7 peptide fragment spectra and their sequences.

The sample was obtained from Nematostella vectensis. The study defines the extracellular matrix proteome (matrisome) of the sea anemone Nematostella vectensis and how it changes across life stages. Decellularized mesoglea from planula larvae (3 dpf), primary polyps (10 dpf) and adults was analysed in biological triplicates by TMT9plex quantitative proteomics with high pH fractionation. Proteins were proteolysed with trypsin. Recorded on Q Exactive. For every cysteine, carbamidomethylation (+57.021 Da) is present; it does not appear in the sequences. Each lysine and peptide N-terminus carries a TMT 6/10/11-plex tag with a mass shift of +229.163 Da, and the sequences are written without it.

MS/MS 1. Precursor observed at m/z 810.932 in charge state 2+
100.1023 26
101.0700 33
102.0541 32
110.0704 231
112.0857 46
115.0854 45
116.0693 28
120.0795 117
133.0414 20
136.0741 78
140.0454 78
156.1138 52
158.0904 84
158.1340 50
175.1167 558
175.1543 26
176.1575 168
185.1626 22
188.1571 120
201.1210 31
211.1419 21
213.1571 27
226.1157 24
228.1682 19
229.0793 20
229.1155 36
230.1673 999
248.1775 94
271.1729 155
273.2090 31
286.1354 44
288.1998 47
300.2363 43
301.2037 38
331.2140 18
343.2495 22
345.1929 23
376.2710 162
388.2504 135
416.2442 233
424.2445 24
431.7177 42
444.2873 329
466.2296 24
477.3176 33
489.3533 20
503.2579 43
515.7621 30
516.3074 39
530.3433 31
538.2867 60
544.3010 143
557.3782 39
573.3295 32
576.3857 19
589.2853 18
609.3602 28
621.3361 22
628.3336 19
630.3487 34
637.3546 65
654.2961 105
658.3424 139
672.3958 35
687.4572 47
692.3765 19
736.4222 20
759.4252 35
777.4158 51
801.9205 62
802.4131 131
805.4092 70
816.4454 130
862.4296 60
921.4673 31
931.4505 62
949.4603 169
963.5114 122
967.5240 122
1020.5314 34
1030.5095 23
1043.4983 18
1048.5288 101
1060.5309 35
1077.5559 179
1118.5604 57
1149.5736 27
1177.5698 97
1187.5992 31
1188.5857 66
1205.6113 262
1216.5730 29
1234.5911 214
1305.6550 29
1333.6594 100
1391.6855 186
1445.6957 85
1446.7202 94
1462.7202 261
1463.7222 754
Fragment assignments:
- intact tag, 230.1673
- y1, 175.1167
- y4, 444.2873
- y11, 1205.6113
- b1, 416.2442
- b9, 1234.5911
- y10, 1077.5559
- b6, 949.4603
- y2-NH3, 271.1729
- b2, 544.3010
- b3, 658.3424
- a1, 388.2504
- parent-NH3 2+, 802.4131
- y8, 816.4454
- y9, 963.5114
- F immonium, 120.0795
- b7, 1048.5288
- b10, 1333.6594
- b8, 1177.5698
- y1-NH3, 158.0904
- b4, 805.4092
- y11-NH3, 1188.5857
- parent-H2O 2+, 801.9205
- b6-H2O, 931.4505
- b5, 862.4296
- a4, 777.4158
- y2, 288.1998
- R-NH3 immonium, 112.0857
- int VEG, 286.1354
- a2, 516.3074
- int VE, 229.1155
- y7, 759.4252
- y10-NH3, 1060.5309
- y6, 672.3958
- a7, 1020.5314
- a3, 630.3487
- Q immonium, 101.0700
- y5, 573.3295
- E immonium, 102.0541
- a6, 921.4673
- int VE-CO, 201.1210
- y11-H2O, 1187.5992
- a10, 1305.6550
- b9-H2O, 1216.5730
- int VL, 213.1571
- a8, 1149.5736
- b7-H2O, 1030.5095
- int VL-CO, 185.1626
Rank 1: WQNFGSVEGVLR
ID confidence: 99%
Modified residues: only the fixed ones | Calculated monoisotopic mass: 1619.8623 Da | Cleavages seen: 11 of 11 | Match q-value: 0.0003

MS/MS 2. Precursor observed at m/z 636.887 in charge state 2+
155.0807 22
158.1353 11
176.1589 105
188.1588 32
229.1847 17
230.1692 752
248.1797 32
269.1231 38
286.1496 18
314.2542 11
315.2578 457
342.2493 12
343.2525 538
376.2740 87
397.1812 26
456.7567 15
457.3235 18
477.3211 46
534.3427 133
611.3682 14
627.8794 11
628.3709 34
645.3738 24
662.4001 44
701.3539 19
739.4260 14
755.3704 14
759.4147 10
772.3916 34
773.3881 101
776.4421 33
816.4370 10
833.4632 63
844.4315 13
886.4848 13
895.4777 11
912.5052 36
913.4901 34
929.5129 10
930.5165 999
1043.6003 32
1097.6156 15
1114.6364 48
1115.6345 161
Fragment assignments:
- y7, 930.5165
- intact tag, 230.1692
- b1, 343.2525
- a1, 315.2578
- y3, 534.3427
- y1, 376.2740
- y6, 833.4632
- y2, 477.3211
- y4, 662.4001
- int PGN, 269.1231
- y7-H2O, 912.5052
- y7-NH3, 913.4901
- parent-NH3 2+, 628.3709
- y5, 776.4421
- int PGNQ, 397.1812
- y4-NH3, 645.3738
- int PG, 155.0807
- y7-H2O 2+, 456.7567
- b5, 739.4260
- b4, 611.3682
- parent-H2O 2+, 627.8794
- y6-NH3, 816.4370
- y5-NH3, 759.4147
Rank 1: IPGNQGTK
ID confidence: 99%
Modified residues: only the fixed ones | Calculated monoisotopic mass: 1271.7603 Da | Cleavages seen: 7 of 7 | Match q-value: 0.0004

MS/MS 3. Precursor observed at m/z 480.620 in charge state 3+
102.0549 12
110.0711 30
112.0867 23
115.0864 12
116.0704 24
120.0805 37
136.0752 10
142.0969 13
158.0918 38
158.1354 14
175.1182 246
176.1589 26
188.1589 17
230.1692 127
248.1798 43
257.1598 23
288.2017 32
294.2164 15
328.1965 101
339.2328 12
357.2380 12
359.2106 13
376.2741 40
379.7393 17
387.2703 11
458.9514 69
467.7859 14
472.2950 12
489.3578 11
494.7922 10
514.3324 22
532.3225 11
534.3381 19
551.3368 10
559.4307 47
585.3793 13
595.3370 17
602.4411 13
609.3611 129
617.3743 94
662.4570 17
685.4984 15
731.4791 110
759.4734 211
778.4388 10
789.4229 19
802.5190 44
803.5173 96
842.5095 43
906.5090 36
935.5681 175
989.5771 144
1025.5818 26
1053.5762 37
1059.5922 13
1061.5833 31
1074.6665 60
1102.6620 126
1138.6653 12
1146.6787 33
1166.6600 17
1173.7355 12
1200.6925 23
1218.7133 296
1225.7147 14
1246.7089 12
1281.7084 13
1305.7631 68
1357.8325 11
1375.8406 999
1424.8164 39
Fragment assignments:
- y1, 175.1182
- b3, 759.4734
- b5-CH4SO, 989.5771
- intact tag, 230.1692
- b6-CH4SO, 1102.6620
- a3, 731.4791
- y5-CH4SO, 617.3743
- a1, 559.4307
- b4-CH4SO, 842.5095
- y1-NH3, 158.0918
- F immonium, 120.0805
- b5, 1053.5762
- b4, 906.5090
- a5, 1025.5818
- y2-NH3, 257.1598
- R-NH3 immonium, 112.0867
- y7-CH4SO, 789.4229
- y4, 534.3381
- b6, 1166.6600
- b1 2+, 294.2164
- a6, 1138.6653
- y3, 387.2703
Rank 1: KGDM[+15.9949]FLVR
ID confidence: 99%
Modified residues: oxidation on M4 | Calculated monoisotopic mass: 1438.8372 Da | Cleavages seen: 6 of 7 | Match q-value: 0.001

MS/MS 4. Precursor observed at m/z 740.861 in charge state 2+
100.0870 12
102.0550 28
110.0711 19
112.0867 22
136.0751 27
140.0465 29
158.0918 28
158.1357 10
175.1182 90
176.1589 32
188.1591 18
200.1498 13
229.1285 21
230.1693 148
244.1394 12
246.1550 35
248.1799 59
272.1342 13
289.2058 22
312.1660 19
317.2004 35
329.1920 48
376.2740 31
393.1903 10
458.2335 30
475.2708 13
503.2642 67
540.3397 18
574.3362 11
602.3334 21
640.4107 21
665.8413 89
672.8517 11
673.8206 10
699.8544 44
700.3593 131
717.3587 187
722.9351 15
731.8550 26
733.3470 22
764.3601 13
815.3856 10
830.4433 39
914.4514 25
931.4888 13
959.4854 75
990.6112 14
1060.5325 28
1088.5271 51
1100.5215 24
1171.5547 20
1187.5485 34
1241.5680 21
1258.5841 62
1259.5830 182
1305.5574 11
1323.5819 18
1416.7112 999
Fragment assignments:
- b5, 717.3587
- intact tag, 230.1693
- y6-CH4SO, 700.3593
- y1, 175.1182
- b7, 959.4854
- b3, 503.2642
- b8, 1088.5271
- y3-CH4SO, 329.1920
- b6, 830.4433
- b1, 317.2004
- y2, 246.1550
- y4-CH4SO, 458.2335
- y1-NH3, 158.0918
- a8, 1060.5325
- E immonium, 102.0550
- parent-H2O 2+, 731.8550
- y8-CH4SO, 914.4514
- y10-CH4SO, 1100.5215
- R-NH3 immonium, 112.0867
- a1, 289.2058
- y2-NH3, 229.1285
- b4, 602.3334
- a7, 931.4888
- a3, 475.2708
- y6, 764.3601
- a4, 574.3362
- y3, 393.1903
- y7-CH4SO, 815.3856
Rank 1: SGEVDLEEM[+15.9949]AR
ID confidence: 99%
Modified residues: oxidation on M9 | Calculated monoisotopic mass: 1479.7078 Da | Cleavages seen: 9 of 10 | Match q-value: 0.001

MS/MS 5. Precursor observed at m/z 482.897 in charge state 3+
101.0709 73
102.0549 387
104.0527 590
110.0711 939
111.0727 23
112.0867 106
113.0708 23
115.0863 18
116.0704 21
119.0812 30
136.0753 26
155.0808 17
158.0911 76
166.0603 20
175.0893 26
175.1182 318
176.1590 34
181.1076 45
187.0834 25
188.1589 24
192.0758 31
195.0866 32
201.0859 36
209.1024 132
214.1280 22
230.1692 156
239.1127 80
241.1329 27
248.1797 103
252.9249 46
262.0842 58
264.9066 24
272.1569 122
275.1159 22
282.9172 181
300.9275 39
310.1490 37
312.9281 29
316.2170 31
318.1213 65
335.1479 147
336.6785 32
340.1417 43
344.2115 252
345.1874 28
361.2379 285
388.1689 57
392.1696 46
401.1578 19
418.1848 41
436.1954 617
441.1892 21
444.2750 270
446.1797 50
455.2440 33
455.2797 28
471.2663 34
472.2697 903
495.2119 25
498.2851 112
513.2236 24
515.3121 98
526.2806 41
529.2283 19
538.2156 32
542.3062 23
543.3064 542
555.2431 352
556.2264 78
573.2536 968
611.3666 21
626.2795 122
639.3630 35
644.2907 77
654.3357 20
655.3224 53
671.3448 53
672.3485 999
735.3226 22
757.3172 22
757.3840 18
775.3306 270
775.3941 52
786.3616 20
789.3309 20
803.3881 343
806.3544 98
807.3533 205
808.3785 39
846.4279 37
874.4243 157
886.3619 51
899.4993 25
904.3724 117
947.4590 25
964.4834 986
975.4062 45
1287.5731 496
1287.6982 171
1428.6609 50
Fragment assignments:
- b4, 672.3485
- y4, 573.2536
- H immonium, 110.0711
- b2, 472.2697
- y3, 436.1954
- M immonium, 104.0527
- b3, 543.3064
- E immonium, 102.0549
- y4-H2O, 555.2431
- b5, 803.3881
- y1, 175.1182
- a2, 444.2750
- y6, 775.3306
- b1, 344.2115
- b6, 874.4243
- intact tag, 230.1692
- y2, 335.1479
- int AH, 209.1024
- y5-H2O, 626.2795
- y7, 904.3724
- R-NH3 immonium, 112.0867
- a3, 515.3121
- int HT, 239.1127
- y4-NH3, 556.2264
- y5, 644.2907
- y1-NH3, 158.0911
- Q immonium, 101.0709
- y2-NH3, 318.1213
- int TC, 262.0842
- y6 2+, 388.1689
- b4-NH3, 655.3224
- a5, 775.3941
- y7-H2O, 886.3619
- int AH-CO, 181.1076
- y8, 975.4062
- int MAH, 340.1417
- y3-H2O, 418.1848
- b3-NH3, 526.2806
- int AHT, 310.1490
- a6, 846.4279
- int AE, 201.0859
- b2-NH3, 455.2440
- a1, 316.2170
- H immonium M+1, 111.0727
- y6-H2O, 757.3172
- int MAHT, 441.1892
- b4-H2O, 654.3357
- b5-NH3, 786.3616
Rank 1: NQAEMAHTCR
ID confidence: 99%
Modified residues: only the fixed ones | Calculated monoisotopic mass: 1445.6707 Da | Cleavages seen: 9 of 9 | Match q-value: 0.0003

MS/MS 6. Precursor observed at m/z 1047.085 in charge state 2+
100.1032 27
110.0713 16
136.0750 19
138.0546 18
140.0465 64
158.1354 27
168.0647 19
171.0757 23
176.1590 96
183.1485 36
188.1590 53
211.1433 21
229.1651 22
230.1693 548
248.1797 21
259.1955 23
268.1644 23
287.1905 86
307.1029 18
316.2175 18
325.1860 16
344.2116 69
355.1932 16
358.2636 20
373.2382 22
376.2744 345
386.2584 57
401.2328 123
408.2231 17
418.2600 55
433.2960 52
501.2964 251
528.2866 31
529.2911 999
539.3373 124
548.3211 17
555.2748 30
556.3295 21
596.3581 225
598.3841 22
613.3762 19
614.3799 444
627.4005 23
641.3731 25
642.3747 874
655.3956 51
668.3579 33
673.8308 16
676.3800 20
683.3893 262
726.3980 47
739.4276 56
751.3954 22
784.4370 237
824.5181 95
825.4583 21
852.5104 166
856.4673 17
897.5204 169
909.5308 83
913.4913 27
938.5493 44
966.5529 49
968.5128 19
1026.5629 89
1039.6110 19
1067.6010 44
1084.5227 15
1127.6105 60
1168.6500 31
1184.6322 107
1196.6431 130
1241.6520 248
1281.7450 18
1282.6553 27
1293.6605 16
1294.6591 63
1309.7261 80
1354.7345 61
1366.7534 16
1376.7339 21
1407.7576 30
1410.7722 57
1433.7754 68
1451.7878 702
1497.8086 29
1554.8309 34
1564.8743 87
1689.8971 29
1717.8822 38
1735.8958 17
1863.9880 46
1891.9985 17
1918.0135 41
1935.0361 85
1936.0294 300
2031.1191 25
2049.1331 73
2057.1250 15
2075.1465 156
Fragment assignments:
- b4, 529.2911
- b5, 642.3747
- y12, 1451.7878
- intact tag, 230.1693
- a5, 614.3799
- y1, 376.2744
- y4, 683.3893
- a4, 501.2964
- y10, 1241.6520
- y5, 784.4370
- y3, 596.3581
- y6, 897.5204
- b7, 852.5104
- b11, 1196.6431
- y2, 539.3373
- b3, 401.2328
- y9, 1184.6322
- a7, 824.5181
- y7, 1026.5629
- y13, 1564.8743
- b1, 287.1905
- b8, 909.5308
- b12, 1309.7261
- b2, 344.2116
- y12-H2O, 1433.7754
- y11, 1354.7345
- y8, 1127.6105
- b13, 1410.7722
- b6, 739.4276
- b9, 966.5529
- y12 2+, 726.3980
- b10, 1067.6010
- b16, 1717.8822
- int LP-CO, 183.1485
- b15, 1554.8309
- a11, 1168.6500
- int PLGGTE, 555.2748
- b14, 1497.8086
- a16, 1689.8971
- a1, 259.1955
- int PLG, 268.1644
- a3, 373.2382
- int LP, 211.1433
- y1-H2O, 358.2636
- Y immonium, 136.0750
- a10, 1039.6110
- a2, 316.2175
- int PLGG, 325.1860
Rank 1: GGGQLPLGGTELTSGYK
ID confidence: 99%
Modified residues: only the fixed ones | Calculated monoisotopic mass: 2092.1570 Da | Cleavages seen: 16 of 16 | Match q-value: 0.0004

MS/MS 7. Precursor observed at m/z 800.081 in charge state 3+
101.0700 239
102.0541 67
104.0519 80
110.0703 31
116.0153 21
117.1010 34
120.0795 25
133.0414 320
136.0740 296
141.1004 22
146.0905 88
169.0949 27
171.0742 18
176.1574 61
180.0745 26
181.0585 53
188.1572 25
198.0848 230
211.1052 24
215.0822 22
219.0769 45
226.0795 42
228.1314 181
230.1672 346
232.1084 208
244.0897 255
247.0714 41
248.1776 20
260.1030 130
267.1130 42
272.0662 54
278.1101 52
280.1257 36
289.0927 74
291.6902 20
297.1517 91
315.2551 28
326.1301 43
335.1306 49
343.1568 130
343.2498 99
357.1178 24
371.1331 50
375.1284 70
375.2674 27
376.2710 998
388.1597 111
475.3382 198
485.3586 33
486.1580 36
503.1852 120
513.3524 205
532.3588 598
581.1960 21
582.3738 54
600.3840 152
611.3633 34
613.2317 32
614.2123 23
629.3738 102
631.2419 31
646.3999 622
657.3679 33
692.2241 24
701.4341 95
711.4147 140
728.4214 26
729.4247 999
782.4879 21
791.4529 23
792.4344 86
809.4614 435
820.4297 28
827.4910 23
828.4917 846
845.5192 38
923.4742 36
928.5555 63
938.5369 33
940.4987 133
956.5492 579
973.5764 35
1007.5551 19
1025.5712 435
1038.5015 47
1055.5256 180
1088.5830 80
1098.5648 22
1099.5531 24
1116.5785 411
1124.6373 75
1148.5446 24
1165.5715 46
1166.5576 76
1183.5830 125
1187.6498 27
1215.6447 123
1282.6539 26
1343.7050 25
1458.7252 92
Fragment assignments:
- b5, 729.4247
- y1, 376.2710
- b6, 828.4917
- y4, 646.3999
- y3, 532.3588
- b7, 956.5492
- y5, 809.4614
- b8, 1116.5785
- intact tag, 230.1672
- C(cam) immonium, 133.0414
- Y immonium, 136.0740
- int QD, 244.0897
- Q immonium, 101.0700
- int CV-CO, 232.1084
- b3, 513.3524
- y2, 475.3382
- int VQ, 228.1314
- y7, 1055.5256
- b4, 600.3840
- b5-H2O, 711.4147
- y6, 940.4987
- int CV, 260.1030
- int VQD, 343.1568
- y8, 1183.5830
- b9, 1215.6447
- int CVQD, 503.1852
- int VQC, 388.1597
- y4-NH3, 629.3738
- b1, 343.2498
- a5, 701.4341
- b11, 1458.7252
- y5-NH3, 792.4344
- M immonium, 104.0519
- a8, 1088.5830
- y8-NH3, 1166.5576
- int QC, 289.0927
- int QDM, 375.1284
- E immonium, 102.0541
- a7, 928.5555
- b4-H2O, 582.3738
- int YN, 278.1101
- int YNG, 335.1306
- y7-NH3, 1038.5015
- y8-H2O, 1165.5715
- int DM-CO, 219.0769
- int DM, 247.0714
- y6-NH3, 923.4742
- a3, 485.3586
- b7-H2O, 938.5369
- a1, 315.2551
- a9, 1187.6498
- y9, 1282.6539
- b10, 1343.7050
- b8-NH3, 1099.5531
- b8-H2O, 1098.5648
Rank 1: LGLSEVQCVQDMYNGVK
ID confidence: 99%
Modified residues: only the fixed ones | Calculated monoisotopic mass: 2397.2438 Da | Cleavages seen: 15 of 16 | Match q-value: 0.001